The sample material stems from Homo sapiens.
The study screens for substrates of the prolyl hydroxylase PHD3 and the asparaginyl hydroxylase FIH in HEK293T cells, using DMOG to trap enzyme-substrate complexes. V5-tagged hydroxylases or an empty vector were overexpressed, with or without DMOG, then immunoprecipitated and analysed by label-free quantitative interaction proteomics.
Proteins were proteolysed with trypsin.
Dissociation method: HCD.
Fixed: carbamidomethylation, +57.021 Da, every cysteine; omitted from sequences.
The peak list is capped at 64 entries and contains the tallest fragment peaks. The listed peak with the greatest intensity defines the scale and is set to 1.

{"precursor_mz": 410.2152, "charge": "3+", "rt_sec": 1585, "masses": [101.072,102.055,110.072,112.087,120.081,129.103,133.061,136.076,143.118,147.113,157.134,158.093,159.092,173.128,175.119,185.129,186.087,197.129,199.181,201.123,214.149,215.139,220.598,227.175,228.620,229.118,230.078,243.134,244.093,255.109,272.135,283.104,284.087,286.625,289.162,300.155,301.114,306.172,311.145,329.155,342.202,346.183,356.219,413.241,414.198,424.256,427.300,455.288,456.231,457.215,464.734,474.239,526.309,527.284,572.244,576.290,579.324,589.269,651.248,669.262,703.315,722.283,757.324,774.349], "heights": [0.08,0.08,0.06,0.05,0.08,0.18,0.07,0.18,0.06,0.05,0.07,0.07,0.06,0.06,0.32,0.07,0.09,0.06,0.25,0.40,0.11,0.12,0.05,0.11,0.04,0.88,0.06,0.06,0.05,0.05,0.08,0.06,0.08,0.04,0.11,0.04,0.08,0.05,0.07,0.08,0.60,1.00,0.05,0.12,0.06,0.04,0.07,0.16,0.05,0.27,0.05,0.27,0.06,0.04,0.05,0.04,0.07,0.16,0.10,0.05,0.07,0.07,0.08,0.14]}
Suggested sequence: VEILANDQGNR (low); VEIIANDQGNR (low)
The sequence fits with Ile and with Leu.
Ion assignments (top candidate): y1 175.12 | y2 289.16 | y3 346.18 | y4 474.24 | y5 589.27 | y6 703.32 | y7 774.35 | b2 229.12 | b3 342.20 | b4 455.29 | y1-NH3 158.09 | y2-NH3 272.14 | y3-NH3 329.16 | y4-H2O 456.23 | y4-NH3 457.22 | y5-NH3 572.24 | y5-NH3++ 286.63 | y7-NH3 757.32 | a2 201.12 | internal LA-CO 157.13 | internal LA 185.13 | internal AN 186.09 | internal IL-CO 199.18 | internal EI-CO 215.14 | internal IL 227.18 | internal ND 230.08 | internal EI 243.13 | internal DQ 244.09 | internal AND 301.11 | internal EIL 356.22 | internal LAND 414.20 | imm Q 101.07 | imm E 102.06 | imm R-NH3 112.09